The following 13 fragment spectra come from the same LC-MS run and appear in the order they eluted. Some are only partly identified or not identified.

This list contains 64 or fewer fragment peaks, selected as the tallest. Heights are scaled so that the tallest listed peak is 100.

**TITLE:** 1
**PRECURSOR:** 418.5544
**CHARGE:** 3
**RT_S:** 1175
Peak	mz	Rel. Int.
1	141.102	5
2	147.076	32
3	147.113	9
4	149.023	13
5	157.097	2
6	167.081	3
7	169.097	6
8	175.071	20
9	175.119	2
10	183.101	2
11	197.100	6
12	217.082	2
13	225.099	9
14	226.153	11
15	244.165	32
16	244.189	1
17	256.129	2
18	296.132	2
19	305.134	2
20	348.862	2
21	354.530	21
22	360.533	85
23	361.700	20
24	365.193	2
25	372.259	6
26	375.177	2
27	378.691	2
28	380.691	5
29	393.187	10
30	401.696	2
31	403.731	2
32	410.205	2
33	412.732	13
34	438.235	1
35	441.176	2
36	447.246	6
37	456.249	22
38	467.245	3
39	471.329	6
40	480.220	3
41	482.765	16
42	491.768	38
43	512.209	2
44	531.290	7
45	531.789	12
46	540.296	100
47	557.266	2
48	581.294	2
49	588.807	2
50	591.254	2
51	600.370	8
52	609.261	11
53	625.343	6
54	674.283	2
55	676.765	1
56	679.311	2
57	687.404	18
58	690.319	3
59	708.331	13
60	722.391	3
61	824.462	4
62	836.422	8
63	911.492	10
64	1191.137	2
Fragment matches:
147.113: y(1) +K
244.165: y(2) +P
372.259: y(3) +K
471.329: y(4) +V
600.370: y(5) +E
687.404: y(6) +S
824.462: y(7) +H
412.732: y(7)^2+
911.492: y(8) +S
456.249: y(8)^2+
491.768: y(9)^2+ +A
540.296: y(10)^2+ +P
360.533: y(10)^3+
175.071: b(2) +SS
226.153: y(2)-H2O
403.731: y(7)-H2O^2+
447.246: y(8)-H2O^2+
482.765: y(9)-H2O^2+
531.290: y(10)-H2O^2+
147.076: a(2)
141.102: int. PA-CO
169.097: int. PA
217.082: int. SE
225.099: int. SH
256.129: int. SPA
296.132: int. ASH
393.187: int. PASH
480.220: int. PASHS
609.261: int. PASHSE
Best match: SSPASHSEVKPK
Chance of being right: 99%

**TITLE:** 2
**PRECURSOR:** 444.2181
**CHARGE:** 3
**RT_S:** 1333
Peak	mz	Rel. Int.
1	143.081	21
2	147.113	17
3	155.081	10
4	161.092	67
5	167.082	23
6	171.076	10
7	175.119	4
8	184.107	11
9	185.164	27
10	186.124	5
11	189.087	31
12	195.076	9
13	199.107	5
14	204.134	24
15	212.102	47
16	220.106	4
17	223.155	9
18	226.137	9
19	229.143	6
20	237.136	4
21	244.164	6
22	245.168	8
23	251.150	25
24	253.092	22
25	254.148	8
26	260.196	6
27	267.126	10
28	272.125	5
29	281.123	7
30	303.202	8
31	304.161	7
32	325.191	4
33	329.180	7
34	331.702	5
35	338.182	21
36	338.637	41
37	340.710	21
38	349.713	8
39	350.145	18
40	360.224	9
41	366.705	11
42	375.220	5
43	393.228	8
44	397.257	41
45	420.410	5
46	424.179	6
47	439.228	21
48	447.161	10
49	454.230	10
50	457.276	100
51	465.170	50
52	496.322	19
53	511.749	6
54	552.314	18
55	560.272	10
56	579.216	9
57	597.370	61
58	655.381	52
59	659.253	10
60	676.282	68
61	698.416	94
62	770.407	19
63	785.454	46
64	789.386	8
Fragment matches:
147.113: y(1) +K
204.134: y(2) +G
303.202: y(3) +V
360.224: y(4) +G
457.276: y(5) +P
229.143: y(5)^2+
655.381: y(7) +PT
770.407: y(8) +D
454.230: y(9)^2+ +H
511.749: y(10)^2+ +D
560.272: y(11)^2+ +P
212.102: b(2) +PN
424.179: b(4) +PD
281.123: b(5)^2+ +H
338.637: b(6)^2+ +D
186.124: y(2)-H2O
195.076: b(2)-NH3
184.107: a(2)
254.148: int. PGV
350.145: int. PDH
465.170: int. PDHD
Best match: PNPDHDPTPGVGK
Chance of being right: 99%

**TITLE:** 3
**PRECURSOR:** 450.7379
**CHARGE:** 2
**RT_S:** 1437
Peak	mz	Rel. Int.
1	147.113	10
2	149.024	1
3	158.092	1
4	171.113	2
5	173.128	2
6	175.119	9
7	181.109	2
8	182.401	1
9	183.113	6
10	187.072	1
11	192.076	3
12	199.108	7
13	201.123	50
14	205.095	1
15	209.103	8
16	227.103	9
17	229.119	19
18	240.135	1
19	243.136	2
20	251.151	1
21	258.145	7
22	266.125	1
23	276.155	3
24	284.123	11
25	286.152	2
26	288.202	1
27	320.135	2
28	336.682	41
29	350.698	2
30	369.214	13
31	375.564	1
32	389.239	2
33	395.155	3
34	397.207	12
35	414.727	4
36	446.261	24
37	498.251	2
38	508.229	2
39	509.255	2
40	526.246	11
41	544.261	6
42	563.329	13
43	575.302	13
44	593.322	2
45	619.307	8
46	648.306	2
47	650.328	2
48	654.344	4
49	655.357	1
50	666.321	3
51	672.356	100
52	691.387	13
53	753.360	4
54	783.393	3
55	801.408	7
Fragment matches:
147.113: y(1) +K
276.155: y(2) +E
389.239: y(3) +L
446.261: y(4) +G
575.302: y(5) +E
672.356: y(6) +P
336.682: y(6)^2+
229.119: b(2) +VE
258.145: y(2)-H2O
654.344: y(6)-H2O
783.393: y(7)-H2O
201.123: a(2)
171.113: int. GL
187.072: int. EG
199.108: int. EP-CO
227.103: int. EP
243.136: int. LE
284.123: int. PEG
397.207: int. PEGL
Best match: VEPEGLEK
Chance of being right: 99%

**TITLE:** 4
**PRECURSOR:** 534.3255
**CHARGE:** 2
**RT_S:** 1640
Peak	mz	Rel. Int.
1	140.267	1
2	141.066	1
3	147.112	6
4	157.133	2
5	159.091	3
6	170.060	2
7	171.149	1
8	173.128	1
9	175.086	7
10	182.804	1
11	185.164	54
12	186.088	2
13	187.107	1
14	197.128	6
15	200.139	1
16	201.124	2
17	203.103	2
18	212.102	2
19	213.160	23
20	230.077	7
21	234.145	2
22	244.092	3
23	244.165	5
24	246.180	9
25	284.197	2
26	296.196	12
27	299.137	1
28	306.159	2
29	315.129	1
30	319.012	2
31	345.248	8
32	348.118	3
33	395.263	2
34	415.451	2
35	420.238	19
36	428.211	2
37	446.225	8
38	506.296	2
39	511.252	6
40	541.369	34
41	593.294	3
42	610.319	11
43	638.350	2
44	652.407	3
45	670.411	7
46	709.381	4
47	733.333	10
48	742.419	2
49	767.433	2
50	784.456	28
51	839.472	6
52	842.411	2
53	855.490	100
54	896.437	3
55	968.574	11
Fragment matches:
147.112: y(1) +K
246.180: y(2) +V
345.248: y(3) +V
541.369: y(5) +PV
670.411: y(6) +E
784.456: y(7) +N
855.490: y(8) +A
968.574: y(9) +L
213.160: b(2) +VL
284.197: b(3) +A
652.407: y(6)-H2O
767.433: y(7)-NH3
185.164: a(2)
186.088: int. AN
197.128: int. PV
244.092: int. NE
296.196: int. PVV
315.129: int. ANE
395.263: int. PVVV
428.211: int. LANE
Best match: VLANEPVVVK
Chance of being right: 99%

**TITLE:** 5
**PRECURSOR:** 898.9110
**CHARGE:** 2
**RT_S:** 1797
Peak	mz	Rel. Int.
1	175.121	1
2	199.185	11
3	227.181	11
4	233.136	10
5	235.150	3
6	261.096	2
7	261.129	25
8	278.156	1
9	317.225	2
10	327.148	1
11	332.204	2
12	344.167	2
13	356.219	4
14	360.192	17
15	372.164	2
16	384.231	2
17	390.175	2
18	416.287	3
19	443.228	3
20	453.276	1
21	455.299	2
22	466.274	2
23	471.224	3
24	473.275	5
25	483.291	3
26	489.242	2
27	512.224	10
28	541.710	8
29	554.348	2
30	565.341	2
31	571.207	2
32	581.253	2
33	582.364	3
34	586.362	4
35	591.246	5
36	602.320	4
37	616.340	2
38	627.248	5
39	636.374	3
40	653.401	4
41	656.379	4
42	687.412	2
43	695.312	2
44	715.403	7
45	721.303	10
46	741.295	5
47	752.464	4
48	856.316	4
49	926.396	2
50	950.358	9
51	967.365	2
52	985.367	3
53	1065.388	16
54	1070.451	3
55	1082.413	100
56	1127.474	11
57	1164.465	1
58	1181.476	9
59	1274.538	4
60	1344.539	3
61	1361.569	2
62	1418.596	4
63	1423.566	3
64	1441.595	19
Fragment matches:
512.224: y(5)
627.248: y(6) +N[+0.9840]
741.295: y(7) +N
856.316: y(8) +D
985.367: y(9) +E
1082.413: y(10) +P
541.710: y(10)^2+
1181.476: y(11) +V
591.246: y(11)^2+
1344.539: y(12) +Y
1441.595: y(13) +P
721.303: y(13)^2+
356.219: b(3) +LLE
453.276: b(4) +P
616.340: b(5) +Y
715.403: b(6) +V
967.365: y(9)-H2O
1065.388: y(10)-NH3
1164.465: y(11)-NH3
1423.566: y(13)-H2O
687.412: a(6)
360.192: int. PYV
Best match: LLEPYVPEDNN[+0.9840]GQGHN
Chance of being right: 98%

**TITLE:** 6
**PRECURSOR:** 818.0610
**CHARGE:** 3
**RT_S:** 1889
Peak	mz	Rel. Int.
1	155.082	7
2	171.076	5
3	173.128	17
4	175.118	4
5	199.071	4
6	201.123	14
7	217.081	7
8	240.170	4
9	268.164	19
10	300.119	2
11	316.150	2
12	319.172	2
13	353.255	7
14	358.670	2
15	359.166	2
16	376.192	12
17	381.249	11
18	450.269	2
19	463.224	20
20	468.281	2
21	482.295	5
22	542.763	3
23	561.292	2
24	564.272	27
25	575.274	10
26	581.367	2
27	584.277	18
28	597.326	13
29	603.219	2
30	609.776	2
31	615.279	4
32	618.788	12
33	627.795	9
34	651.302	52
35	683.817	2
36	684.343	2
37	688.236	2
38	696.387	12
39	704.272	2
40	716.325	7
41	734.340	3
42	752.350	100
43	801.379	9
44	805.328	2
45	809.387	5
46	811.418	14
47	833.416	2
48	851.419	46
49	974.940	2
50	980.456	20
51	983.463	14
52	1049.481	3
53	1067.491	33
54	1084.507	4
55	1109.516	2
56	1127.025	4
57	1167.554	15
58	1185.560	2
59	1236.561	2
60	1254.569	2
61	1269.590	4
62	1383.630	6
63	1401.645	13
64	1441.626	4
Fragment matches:
175.118: y(1) +R
319.172: y(3) +GS
376.192: y(4) +G
463.224: y(5) +S
564.272: y(6) +T
651.302: y(7) +S
752.350: y(8) +T
851.419: y(9) +V
980.456: y(10) +E
1067.491: y(11) +S
1269.590: y(13) +TT
1441.626: y(15) +GD
1049.481: y(21)^2+
201.123: b(2) +TV
468.281: b(5) +PGI
581.367: b(6) +I
359.166: y(4)-NH3
734.340: y(8)-H2O
833.416: y(9)-H2O
1167.554: y(24)-NH3^2+
450.269: b(5)-H2O
173.128: a(2)
155.082: int. PG
199.071: int. TD-H2O
217.081: int. TD
268.164: int. PGI
316.150: int. TDV
381.249: int. PGII
482.295: int. PGIIT
597.326: int. PGIITD
Best match: TVPGIITDVDGDTTSEVTSTSGGSR
Chance of being right: 99%

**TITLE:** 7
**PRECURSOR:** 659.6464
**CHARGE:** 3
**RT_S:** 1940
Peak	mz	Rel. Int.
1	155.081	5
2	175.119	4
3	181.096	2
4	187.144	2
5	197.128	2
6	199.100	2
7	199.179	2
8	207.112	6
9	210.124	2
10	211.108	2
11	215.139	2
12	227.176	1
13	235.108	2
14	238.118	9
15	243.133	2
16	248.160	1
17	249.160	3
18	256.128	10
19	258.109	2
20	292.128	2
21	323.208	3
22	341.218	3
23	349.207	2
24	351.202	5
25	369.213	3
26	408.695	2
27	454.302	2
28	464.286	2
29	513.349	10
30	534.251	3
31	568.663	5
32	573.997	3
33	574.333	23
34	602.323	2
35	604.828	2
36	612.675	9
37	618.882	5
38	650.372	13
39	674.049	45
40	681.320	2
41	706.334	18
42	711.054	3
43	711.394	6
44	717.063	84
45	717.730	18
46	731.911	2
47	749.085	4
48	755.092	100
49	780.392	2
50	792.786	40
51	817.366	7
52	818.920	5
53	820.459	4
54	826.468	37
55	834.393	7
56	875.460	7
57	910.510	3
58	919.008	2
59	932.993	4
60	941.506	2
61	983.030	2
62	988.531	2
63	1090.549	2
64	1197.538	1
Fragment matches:
248.160: y(2) +TK
349.207: y(3) +T
706.334: y(7)
834.393: y(8) +Q
1197.538: y(11) +ESF
534.251: b(4)
681.320: b(5) +F
780.392: b(6) +V
817.366: y(8)-NH3
408.695: y(8)-H2O^2+
249.160: a(2)
Best match: LYQEFVESFQGDNATTK
Chance of being right: 90%

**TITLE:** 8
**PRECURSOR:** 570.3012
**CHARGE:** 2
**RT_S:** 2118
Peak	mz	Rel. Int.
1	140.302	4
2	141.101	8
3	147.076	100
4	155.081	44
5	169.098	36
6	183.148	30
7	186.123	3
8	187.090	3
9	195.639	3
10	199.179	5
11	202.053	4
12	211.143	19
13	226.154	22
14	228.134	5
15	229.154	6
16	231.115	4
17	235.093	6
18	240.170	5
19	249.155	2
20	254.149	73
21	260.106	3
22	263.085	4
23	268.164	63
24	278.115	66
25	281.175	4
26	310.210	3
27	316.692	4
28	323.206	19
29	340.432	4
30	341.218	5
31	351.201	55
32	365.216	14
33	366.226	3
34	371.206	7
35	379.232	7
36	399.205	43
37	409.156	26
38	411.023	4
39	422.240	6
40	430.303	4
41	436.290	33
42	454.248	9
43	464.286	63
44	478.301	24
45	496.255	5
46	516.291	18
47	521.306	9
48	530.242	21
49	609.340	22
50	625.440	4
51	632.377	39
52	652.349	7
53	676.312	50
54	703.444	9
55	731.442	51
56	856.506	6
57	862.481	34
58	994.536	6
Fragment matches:
147.076: y(1) +Q
278.115: y(2) +M
409.156: y(3) +M
676.312: y(6) +PAV
155.081: b(2) +PG
254.149: b(3) +V
351.201: b(4) +P
464.286: b(5) +I
632.377: b(7) +PA
731.442: b(8) +V
862.481: b(9) +M
260.106: y(2)-H2O
226.154: a(3)
323.206: a(4)
436.290: a(5)
703.444: a(8)
141.101: int. PA-CO
169.098: int. PA
183.148: int. PI-CO
211.143: int. PI
231.115: int. VM
235.093: int. MM-CO
263.085: int. MM
268.164: int. PAV
310.210: int. VPI
379.232: int. PIPA
399.205: int. PAVM
478.301: int. PIPAV
530.242: int. PAVMM
609.340: int. PIPAVM
Best match: PGVPIPAVMMQ
Chance of being right: 99%

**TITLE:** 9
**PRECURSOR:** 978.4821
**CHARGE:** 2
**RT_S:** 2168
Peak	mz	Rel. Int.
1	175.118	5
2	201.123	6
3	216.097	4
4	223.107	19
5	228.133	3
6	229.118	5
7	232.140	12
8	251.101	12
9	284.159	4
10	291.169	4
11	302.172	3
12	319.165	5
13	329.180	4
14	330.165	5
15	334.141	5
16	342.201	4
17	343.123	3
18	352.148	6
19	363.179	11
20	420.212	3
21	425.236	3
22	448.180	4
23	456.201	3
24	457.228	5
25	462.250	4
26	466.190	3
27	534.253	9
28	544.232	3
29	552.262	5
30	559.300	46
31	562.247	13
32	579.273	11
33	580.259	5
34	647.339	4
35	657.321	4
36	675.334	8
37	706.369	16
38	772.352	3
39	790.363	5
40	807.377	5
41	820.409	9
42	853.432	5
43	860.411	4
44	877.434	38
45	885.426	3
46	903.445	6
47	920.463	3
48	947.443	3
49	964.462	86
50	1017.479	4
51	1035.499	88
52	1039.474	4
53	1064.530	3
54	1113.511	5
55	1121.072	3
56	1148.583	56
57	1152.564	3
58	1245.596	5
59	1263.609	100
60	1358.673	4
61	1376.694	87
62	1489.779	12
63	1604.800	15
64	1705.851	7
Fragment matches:
175.118: y(1) +R
232.140: y(2) +G
363.179: y(3) +M
462.250: y(4) +V
559.300: y(5) +P
706.369: y(6) +F
820.409: y(7) +N
877.434: y(8) +G
964.462: y(9) +S
1035.499: y(10) +A
1148.583: y(11) +L
1263.609: y(12) +D
1376.694: y(13) +L
1489.779: y(14) +L
1604.800: y(15) +N[+0.9840]
1705.851: y(16) +T
853.432: y(16)^2+
251.101: b(2) +SY
352.148: b(3) +T
580.259: b(5) +N[+0.9840]L
860.411: y(8)-NH3
947.443: y(9)-NH3
1245.596: y(12)-H2O
1358.673: y(13)-H2O
334.141: b(3)-H2O
562.247: b(5)-H2O
675.334: b(6)-H2O
790.363: b(7)-H2O
903.445: b(8)-H2O
223.107: a(2)
552.262: a(5)
201.123: int. N[+0.9840]L-CO
216.097: int. ASG
229.118: int. N[+0.9840]L
329.180: int. LASG
330.165: int. TN[+0.9840]L
342.201: int. N[+0.9840]LL
457.228: int. N[+0.9840]LLD
Best match: SYTN[+0.9840]LLDLASGNFPVMGR
Chance of being right: 85%

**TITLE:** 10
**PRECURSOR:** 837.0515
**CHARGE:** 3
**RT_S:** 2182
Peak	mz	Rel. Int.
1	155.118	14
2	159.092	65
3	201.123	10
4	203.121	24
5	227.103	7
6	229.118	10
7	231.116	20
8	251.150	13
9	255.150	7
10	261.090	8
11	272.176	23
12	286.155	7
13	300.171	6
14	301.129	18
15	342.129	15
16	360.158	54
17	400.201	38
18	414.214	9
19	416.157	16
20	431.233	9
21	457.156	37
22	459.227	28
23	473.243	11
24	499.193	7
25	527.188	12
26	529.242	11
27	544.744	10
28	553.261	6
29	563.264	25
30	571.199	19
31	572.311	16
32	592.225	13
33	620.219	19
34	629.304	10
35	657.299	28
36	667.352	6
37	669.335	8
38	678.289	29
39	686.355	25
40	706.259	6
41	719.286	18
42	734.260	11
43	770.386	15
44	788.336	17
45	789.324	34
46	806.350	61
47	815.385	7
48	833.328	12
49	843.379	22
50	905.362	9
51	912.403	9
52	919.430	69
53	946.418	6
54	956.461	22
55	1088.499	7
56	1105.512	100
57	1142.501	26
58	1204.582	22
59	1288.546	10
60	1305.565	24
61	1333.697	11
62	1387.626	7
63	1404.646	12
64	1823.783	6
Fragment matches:
400.201: y(3) +HLM
563.264: y(4) +Y
678.289: y(5) +D
806.350: y(6) +Q
919.430: y(7) +I
1105.512: y(8) +W
553.261: y(8)^2+
1204.582: y(9) +V
1823.783: y(14)
912.403: y(14)^2+
231.116: b(2) +VM
360.158: b(3) +E
459.227: b(4) +V
572.311: b(5) +I
686.355: b(6) +N
1142.501: b(10)
1305.565: b(11) +Y
1404.646: b(12) +V
788.336: y(6)-H2O
789.324: y(6)-NH3
544.744: y(8)-NH3^2+
1288.546: b(11)-NH3
203.121: a(2)
431.233: a(4)
201.123: int. EV-CO
227.103: int. PE
229.118: int. EV
251.150: int. HL
261.090: int. ME
272.176: int. WI-CO
286.155: int. VW
300.171: int. WI
301.129: int. YH
342.129: int. PED
414.214: int. YHL
416.157: int. DYH
457.156: int. PEDD
473.243: int. MEVI
529.242: int. DYHL
620.219: int. PEDDY
719.286: int. PEDDYV
159.092: imm. W
Best match: VMEVINPEDDYVWIQDYHLM
Chance of being right: 99%

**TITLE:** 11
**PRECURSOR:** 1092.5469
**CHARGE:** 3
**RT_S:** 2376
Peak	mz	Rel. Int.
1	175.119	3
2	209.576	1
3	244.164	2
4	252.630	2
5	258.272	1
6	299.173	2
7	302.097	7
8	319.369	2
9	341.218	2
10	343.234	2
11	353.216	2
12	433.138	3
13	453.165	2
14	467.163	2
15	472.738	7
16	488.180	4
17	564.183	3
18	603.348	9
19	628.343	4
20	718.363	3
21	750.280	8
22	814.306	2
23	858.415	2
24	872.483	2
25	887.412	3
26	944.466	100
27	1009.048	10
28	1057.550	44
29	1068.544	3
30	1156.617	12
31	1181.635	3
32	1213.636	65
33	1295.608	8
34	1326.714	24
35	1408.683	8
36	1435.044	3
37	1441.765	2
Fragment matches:
175.119: y(1) +R
603.348: y(5)
718.363: y(6) +D
944.466: y(8) +PE
472.738: y(8)^2+
1057.550: y(9) +I
1156.617: y(10) +V
1213.636: y(11) +G
1326.714: y(12) +L
302.097: b(3) +GED
433.138: b(4) +M
564.183: b(5) +M
750.280: b(7) +SV
Best match: GEDMMSVLDVQEMLGLSLLGVIPEDSEVIR at M+1
Chance of being right: 90%

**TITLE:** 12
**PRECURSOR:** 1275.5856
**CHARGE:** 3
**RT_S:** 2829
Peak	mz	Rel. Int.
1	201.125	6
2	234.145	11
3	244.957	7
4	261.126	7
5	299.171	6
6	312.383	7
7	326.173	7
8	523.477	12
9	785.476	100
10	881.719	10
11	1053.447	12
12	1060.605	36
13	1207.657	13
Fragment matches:
234.145: y(2) +SK
785.476: y(7)
1060.605: y(9) +FQ
1207.657: y(10) +F
299.171: b(3) +GLQ
1053.447: b(9)
201.125: int. LS
326.173: int. PLD
Best match: GLQYMEMEANLSNSEVDIDEDFSFFQPLDLISK
Chance of being right: 60%

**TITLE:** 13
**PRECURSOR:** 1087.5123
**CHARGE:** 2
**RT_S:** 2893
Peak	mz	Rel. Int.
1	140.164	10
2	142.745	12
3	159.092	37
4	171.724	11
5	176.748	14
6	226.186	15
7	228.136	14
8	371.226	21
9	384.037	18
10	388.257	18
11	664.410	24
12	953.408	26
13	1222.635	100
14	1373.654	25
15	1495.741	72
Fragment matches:
388.257: y(3) +QLK
664.410: y(5) +YL
1222.635: y(10)
1495.741: y(12) +SW
371.226: y(3)-NH3
159.092: imm. W
Best match: NGSWSFSWDQDSLYLQLK
Chance of being right: 60%

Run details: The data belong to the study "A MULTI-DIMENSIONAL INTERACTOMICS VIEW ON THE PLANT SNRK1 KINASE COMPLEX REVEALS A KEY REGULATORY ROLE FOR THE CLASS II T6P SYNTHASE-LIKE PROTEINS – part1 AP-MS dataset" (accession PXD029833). The sample is from Arabidopsis thaliana. Proteins were proteolysed with trypsin.